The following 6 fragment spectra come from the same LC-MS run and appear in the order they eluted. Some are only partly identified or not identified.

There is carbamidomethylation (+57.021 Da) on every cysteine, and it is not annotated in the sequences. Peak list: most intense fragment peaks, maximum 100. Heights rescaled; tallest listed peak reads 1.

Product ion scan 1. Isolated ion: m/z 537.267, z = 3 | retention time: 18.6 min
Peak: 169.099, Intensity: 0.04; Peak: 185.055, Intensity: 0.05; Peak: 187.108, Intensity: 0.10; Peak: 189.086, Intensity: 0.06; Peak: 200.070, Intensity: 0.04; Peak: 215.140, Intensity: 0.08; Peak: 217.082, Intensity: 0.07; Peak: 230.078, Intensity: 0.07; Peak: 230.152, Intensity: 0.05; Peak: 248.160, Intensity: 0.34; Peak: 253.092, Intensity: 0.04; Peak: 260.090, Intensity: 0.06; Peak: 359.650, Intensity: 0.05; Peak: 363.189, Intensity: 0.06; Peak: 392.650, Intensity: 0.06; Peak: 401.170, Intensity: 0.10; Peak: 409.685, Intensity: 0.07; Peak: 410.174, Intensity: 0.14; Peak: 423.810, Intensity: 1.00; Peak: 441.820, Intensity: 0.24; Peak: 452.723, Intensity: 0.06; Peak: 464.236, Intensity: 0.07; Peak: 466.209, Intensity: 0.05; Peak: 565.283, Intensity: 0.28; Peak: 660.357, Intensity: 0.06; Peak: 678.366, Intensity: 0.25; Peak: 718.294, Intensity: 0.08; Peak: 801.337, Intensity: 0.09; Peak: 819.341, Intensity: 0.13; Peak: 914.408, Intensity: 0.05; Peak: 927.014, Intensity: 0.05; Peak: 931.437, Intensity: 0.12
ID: N[Deamidated]NVHHDTILTTDTK
ID confidence: 0.70
Alternatives: NN[Deamidated]VHHDTILTTDTK - 0.30
Peak identities (best match): 248.160 is y2; 565.283 is y5; 678.366 is y6; 410.174 is b7^2; 819.341 is b7; 401.170 is b7-H2O^2; 801.337 is b7-H2O; 215.140 is internal-TI; 718.294 is b6; 217.082 is internal-DT; 230.078 is b2; 464.236 is y4; 363.189 is y3; 189.086 is internal-DT-CO; 660.357 is y6-H2O; 914.408 is b8-H2O; 466.209 is b4; 230.152 is y2-H2O; 359.650 is b6^2; 253.092 is internal-HD

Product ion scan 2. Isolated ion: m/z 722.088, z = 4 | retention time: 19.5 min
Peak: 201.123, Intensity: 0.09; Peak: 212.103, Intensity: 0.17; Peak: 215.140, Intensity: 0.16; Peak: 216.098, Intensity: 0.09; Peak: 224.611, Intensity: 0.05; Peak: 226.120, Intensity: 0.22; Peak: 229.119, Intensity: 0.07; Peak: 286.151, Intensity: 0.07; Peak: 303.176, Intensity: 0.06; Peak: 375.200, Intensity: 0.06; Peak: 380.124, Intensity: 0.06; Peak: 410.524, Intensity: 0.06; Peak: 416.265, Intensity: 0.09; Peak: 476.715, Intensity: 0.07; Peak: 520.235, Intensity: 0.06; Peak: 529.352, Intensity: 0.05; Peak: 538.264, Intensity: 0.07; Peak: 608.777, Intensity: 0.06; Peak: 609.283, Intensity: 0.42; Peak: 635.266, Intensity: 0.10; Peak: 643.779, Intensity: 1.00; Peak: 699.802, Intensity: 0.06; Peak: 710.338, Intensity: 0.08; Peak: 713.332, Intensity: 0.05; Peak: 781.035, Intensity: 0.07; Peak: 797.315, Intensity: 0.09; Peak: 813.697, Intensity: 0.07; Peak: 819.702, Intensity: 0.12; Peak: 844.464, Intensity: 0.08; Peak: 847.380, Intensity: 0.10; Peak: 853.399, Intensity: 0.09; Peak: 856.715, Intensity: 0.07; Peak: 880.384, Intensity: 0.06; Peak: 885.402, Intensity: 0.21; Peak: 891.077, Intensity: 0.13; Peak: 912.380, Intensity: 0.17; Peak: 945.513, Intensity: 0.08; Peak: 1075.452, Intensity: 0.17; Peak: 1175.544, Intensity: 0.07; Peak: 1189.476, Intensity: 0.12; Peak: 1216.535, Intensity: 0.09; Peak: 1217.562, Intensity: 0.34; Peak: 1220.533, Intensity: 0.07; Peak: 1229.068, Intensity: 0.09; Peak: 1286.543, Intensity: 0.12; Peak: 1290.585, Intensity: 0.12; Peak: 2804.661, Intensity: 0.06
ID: TINTN[Deamidated]GASNHNINDKDDDTSNNLIQR
ID confidence: 0.50
Alternatives: TIN[Deamidated]TNGASNHNINDKDDDTSNNLIQR - 0.10; TINTNGASNHN[Deamidated]INDKDDDTSNNLIQR - 0.10; TINTNGASN[Deamidated]HNINDKDDDTSNNLIQR - 0.10
Peak identities (best match): 215.140 is b2; 891.077 is y24^3; 1290.585 is y11; 847.380 is b16-NH3^2; 416.265 is y3; 945.513 is y8; 844.464 is y7; 781.035 is y21^3; 1175.544 is y10; 286.151 is y2-NH3; 303.176 is y2; 529.352 is y4

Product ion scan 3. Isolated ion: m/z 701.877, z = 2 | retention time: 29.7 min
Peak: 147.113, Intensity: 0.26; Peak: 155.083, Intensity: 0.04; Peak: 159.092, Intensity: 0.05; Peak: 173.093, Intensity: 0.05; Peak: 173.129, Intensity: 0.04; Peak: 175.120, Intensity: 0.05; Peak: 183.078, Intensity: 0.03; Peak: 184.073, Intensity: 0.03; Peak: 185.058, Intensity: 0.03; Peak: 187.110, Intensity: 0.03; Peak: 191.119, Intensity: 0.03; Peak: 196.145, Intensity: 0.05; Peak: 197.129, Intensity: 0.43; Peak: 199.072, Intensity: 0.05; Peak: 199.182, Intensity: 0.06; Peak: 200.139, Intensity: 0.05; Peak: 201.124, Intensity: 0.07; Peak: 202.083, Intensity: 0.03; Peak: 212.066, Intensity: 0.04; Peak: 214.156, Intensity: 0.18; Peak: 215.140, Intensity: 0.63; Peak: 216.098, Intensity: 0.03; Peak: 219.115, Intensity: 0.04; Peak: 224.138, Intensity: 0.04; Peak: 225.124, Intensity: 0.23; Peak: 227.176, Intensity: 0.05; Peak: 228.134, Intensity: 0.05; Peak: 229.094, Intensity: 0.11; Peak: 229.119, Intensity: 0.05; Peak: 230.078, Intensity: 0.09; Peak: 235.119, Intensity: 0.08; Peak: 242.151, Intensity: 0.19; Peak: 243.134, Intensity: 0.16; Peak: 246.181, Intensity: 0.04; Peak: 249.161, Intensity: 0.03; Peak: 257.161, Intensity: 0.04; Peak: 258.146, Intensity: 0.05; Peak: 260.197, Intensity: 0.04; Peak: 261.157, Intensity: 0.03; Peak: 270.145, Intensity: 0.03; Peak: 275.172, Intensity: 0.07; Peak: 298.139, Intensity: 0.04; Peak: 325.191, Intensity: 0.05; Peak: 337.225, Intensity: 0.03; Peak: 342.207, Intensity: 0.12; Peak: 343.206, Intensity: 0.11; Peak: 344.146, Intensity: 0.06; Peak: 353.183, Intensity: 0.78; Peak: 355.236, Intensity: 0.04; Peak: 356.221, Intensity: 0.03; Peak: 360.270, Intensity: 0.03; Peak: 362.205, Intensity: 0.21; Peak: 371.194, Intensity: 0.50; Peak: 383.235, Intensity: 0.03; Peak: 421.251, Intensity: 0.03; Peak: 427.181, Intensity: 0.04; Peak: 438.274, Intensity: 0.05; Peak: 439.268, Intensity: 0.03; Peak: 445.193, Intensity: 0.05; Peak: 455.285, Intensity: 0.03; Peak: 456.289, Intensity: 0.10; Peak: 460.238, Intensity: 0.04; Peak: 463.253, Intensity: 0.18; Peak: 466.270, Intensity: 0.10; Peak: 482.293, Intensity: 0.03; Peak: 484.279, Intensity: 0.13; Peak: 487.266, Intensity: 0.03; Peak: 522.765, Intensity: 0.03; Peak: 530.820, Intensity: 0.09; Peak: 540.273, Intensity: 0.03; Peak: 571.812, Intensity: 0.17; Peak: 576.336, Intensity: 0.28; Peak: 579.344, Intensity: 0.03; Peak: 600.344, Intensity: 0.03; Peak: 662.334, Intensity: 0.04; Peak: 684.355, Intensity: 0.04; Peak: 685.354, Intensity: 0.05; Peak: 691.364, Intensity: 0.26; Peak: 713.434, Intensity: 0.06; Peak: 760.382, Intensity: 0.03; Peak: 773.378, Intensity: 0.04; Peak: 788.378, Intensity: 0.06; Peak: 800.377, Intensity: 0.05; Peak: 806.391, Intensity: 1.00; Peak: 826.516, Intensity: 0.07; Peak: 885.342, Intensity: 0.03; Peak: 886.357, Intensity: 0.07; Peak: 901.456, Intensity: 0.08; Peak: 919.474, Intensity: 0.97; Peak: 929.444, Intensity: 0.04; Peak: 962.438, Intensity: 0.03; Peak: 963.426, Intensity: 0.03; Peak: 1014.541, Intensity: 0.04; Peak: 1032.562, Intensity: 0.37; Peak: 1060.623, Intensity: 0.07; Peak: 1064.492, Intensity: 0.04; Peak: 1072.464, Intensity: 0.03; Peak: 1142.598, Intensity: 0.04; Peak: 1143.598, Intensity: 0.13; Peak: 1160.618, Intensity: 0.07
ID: EIQILN[Deamidated]DLTSQK
ID confidence: 0.99
Alternatives: none
Cleavages seen: 10 of 11
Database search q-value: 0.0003
Peak identities: 806.391 is y7; 919.474 is y8; 353.183 is b3-H2O; 215.140 is a2; 371.194 is b3; 1032.562 is y9; 576.336 is y5; 691.364 is y6; 147.113 is y1; 225.124 is b2-H2O; 362.205 is y3; 242.151 is internal-IQ; 214.156 is internal-IQ-CO; 463.253 is y4; 571.812 is y10-H2O^2; 243.134 is b2; 1143.598 is y10-NH3; 484.279 is b4; 466.270 is b4-H2O; 1160.618 is y10; 201.124 is internal-LN[Deamidated]-CO; 275.172 is y2; 344.146 is internal-LN[Deamidated]D; 199.182 is internal-IL-CO; 788.378 is y7-H2O; 445.193 is internal-N[Deamidated]DLT; 229.119 is internal-LN[Deamidated]; 258.146 is y2-NH3; 227.176 is internal-IL; 1142.598 is y10-H2O; 1014.541 is y9-H2O; 460.238 is y8^2; 355.236 is internal-IQI; 257.161 is y2-H2O; 216.098 is internal-SQ

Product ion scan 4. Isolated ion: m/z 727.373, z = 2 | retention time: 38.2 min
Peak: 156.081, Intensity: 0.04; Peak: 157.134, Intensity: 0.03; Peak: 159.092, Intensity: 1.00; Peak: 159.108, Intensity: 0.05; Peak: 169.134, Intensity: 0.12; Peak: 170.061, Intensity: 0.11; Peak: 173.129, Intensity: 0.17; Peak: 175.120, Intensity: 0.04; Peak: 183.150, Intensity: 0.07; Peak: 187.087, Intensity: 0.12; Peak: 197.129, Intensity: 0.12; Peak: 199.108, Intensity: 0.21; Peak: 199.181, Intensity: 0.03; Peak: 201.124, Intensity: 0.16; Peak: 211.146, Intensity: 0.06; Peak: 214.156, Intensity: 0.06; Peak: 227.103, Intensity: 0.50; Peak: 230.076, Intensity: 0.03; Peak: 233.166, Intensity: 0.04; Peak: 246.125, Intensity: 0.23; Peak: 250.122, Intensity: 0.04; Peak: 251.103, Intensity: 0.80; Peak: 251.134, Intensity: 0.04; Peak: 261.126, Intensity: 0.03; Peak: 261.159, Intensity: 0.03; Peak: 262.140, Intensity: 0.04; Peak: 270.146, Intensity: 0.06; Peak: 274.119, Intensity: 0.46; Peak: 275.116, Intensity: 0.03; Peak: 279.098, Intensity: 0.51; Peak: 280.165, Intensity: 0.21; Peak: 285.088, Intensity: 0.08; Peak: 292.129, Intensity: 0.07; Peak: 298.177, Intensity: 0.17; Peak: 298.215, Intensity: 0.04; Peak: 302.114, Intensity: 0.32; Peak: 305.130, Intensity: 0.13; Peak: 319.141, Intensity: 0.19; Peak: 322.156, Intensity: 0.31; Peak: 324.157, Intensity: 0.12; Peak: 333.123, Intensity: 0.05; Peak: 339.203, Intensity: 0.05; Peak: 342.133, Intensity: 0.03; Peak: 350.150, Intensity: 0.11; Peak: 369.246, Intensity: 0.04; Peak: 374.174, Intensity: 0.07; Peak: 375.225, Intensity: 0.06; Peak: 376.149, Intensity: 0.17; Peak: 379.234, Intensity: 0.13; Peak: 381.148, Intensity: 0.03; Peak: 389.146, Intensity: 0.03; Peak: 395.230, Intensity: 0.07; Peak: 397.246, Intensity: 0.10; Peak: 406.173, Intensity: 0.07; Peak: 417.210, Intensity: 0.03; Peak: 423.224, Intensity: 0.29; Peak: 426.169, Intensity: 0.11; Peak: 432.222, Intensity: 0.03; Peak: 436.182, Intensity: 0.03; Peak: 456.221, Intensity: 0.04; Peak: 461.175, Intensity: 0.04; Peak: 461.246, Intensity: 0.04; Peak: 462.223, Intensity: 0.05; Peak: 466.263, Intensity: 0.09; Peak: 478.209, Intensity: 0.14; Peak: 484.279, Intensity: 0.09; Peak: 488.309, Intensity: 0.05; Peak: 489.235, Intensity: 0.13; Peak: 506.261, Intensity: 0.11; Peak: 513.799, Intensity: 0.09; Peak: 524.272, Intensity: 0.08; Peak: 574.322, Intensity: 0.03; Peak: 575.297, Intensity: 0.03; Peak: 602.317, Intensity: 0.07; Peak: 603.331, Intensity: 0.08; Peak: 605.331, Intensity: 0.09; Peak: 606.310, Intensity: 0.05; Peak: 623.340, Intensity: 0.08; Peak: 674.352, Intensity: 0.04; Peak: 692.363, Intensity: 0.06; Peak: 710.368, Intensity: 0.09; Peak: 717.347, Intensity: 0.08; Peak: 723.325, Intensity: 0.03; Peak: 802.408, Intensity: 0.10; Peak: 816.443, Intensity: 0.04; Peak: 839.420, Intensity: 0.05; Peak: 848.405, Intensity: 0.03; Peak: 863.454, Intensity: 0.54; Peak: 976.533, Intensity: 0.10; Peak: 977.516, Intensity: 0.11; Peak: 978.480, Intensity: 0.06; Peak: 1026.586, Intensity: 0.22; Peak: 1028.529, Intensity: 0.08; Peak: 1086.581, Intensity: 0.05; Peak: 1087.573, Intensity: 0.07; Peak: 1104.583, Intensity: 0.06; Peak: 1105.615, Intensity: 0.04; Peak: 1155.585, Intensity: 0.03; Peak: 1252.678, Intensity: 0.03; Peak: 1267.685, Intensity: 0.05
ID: WYQIPYDILDK
ID confidence: 0.99
Alternatives: none
Cleavages seen: 7 of 10
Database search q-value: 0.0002
Termini: one end was not made by the enzyme
Peak identities: 159.092 is immonium W; 863.454 is y7; 322.156 is a2; 423.224 is y7-H2O^2; 376.149 is internal-PYD; 478.209 is b3; 489.235 is internal-IPYD; 350.150 is b2; 976.533 is y8; 717.347 is internal-PYDILD; 603.331 is y5; 602.317 is internal-PYDIL; 1087.573 is y9-NH3; 375.225 is y3; 1104.583 is y9; 339.203 is internal-QIP; 488.309 is y4; 1086.581 is y9-H2O; 461.175 is b3-NH3; 262.140 is y2; 432.222 is y7^2

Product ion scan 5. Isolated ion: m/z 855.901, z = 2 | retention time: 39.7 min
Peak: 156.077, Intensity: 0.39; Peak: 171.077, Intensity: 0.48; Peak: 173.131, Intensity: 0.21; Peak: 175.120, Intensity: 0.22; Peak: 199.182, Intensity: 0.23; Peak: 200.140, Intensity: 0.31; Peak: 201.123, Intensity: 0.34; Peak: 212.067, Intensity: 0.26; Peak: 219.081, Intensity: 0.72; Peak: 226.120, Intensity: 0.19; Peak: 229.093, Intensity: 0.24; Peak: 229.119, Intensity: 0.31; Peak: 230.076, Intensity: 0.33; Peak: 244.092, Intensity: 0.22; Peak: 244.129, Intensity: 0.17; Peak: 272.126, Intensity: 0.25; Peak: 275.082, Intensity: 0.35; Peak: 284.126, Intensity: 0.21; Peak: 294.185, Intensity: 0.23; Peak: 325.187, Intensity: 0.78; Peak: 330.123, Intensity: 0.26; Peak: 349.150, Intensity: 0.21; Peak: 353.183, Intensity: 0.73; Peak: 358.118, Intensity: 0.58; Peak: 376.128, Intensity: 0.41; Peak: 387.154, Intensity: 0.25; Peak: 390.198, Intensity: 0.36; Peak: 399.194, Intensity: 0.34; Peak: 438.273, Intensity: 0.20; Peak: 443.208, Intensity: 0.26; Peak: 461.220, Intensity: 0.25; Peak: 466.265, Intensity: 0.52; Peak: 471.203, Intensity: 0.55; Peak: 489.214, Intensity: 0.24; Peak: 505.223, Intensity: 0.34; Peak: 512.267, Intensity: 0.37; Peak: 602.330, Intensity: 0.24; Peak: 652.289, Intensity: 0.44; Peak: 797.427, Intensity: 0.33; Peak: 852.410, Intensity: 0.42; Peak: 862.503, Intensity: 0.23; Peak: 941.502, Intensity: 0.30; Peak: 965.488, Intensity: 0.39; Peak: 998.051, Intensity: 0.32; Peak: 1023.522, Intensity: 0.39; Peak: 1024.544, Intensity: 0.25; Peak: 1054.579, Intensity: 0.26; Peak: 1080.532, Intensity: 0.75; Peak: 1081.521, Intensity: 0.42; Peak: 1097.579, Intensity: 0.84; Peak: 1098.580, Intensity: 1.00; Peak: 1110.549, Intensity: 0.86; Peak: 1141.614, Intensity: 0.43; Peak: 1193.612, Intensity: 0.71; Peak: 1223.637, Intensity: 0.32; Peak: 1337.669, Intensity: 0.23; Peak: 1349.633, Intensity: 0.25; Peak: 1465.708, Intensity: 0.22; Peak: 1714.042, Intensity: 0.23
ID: DMN[Deamidated]GVIDLSLFDNEK
ID confidence: 0.90
Alternatives: none
Cleavages seen: 7 of 14
Peak identities: 1080.532 is y9; 219.081 is a2; 1193.612 is y10; 652.289 is y5; 852.410 is y7; 965.488 is y8; 390.198 is y3; 505.223 is y4

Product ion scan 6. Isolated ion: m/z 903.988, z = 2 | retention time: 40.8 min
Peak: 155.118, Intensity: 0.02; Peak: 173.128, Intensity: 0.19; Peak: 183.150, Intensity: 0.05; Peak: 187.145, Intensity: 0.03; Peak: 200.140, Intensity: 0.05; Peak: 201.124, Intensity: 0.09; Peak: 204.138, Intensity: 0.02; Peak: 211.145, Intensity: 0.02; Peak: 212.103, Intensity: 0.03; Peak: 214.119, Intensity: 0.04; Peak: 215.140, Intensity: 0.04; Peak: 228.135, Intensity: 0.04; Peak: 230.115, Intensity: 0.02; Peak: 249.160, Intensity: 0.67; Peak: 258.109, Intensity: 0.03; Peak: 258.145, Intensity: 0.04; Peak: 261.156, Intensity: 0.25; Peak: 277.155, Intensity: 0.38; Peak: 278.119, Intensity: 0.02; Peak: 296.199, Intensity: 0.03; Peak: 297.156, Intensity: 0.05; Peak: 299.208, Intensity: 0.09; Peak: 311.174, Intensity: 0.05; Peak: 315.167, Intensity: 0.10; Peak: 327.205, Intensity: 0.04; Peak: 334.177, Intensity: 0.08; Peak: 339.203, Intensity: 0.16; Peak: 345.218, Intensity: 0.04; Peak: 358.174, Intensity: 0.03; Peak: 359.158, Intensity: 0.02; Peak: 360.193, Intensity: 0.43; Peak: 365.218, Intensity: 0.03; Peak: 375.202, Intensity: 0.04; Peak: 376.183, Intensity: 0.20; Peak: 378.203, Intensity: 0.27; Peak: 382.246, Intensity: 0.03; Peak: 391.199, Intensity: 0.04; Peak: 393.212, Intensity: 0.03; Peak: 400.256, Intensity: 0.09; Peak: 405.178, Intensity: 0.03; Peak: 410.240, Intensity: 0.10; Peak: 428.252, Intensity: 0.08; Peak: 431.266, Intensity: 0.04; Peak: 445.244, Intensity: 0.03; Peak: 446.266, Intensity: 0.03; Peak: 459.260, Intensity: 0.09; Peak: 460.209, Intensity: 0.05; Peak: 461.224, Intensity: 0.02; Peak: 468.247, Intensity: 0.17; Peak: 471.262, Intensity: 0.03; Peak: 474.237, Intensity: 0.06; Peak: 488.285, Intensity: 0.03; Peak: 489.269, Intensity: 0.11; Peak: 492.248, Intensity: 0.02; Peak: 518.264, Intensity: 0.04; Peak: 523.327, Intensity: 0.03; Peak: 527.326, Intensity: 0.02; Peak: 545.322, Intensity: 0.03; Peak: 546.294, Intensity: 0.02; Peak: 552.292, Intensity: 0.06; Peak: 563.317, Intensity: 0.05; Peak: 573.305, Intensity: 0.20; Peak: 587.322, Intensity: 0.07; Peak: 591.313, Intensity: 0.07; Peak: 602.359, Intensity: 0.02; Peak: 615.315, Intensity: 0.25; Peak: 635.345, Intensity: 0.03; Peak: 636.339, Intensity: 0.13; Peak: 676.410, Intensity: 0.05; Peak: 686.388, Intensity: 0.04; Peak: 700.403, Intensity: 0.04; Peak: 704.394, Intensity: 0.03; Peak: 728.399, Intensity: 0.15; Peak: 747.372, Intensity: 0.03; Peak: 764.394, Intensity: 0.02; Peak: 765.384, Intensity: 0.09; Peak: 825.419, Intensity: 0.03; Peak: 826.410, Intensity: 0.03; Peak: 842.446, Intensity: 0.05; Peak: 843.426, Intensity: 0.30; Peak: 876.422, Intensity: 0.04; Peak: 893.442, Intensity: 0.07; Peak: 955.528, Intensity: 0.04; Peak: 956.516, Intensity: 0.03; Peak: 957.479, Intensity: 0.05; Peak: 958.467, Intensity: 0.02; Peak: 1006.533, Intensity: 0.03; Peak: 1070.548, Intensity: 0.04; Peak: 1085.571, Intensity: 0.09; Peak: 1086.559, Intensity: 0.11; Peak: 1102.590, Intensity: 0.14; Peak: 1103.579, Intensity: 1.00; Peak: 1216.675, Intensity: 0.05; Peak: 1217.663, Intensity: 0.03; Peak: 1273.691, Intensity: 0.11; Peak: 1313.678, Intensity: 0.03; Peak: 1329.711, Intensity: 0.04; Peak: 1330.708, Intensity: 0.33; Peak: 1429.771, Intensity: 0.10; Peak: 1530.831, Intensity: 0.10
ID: YITVGGIPLQEFIN[Deamidated]NK
ID confidence: 0.95
Alternatives: none
Cleavages seen: 13 of 15
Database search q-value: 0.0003
Peak identities: 1103.579 is y9; 249.160 is a2; 360.193 is b3-H2O; 277.155 is b2; 1330.708 is y12; 378.203 is b3; 261.156 is y2; 615.315 is internal-PLQEF; 376.183 is y3; 573.305 is b6-H2O; 173.128 is internal-TV-CO; 468.247 is internal-PLQE; 339.203 is internal-PLQ; 728.399 is internal-PLQEFI; 636.339 is y5; 489.269 is y4; 1273.691 is y11; 1086.559 is y9-NH3; 315.167 is internal-TVGG; 1530.831 is y14; 1429.771 is y13; 1085.571 is y9-H2O; 201.124 is internal-TV; 765.384 is y6; 459.260 is b4-H2O; 591.313 is b6; 893.442 is y7; 552.292 is y9^2; 676.410 is a7; 563.317 is a6; 1216.675 is y10; 183.150 is internal-IP-CO; 258.145 is internal-TVG; 876.422 is y7-NH3; 215.140 is internal-IT; 686.388 is b7-H2O; 214.119 is internal-VGG; 327.205 is internal-VGGI; 518.264 is internal-LQEF; 228.135 is internal-GGI; 405.178 is internal-QEF; 1006.533 is y8; 747.372 is y6-H2O; 258.109 is internal-QE; 704.394 is b7; 187.145 is internal-IT-CO; 358.174 is y3-H2O; 1313.678 is y12-NH3; 211.145 is internal-IP; 230.115 is internal-QE-CO; 359.158 is y3-NH3

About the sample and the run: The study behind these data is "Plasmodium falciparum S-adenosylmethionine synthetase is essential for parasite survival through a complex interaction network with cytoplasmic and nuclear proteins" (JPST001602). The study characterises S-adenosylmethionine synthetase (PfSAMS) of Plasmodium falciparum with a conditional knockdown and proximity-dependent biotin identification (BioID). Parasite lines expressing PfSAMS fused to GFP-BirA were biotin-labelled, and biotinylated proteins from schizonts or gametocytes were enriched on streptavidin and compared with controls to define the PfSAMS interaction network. Recorded for this sample: organism: Plasmodium falciparum; strain: NF54; extract: streptavidin pull-down of biotinylated proteins; method: nanoLC-MS/MS Orbitrap Exploris 480 DDA positive mode. Digestion protease: trypsin. How were the ions fragmented? By HCD.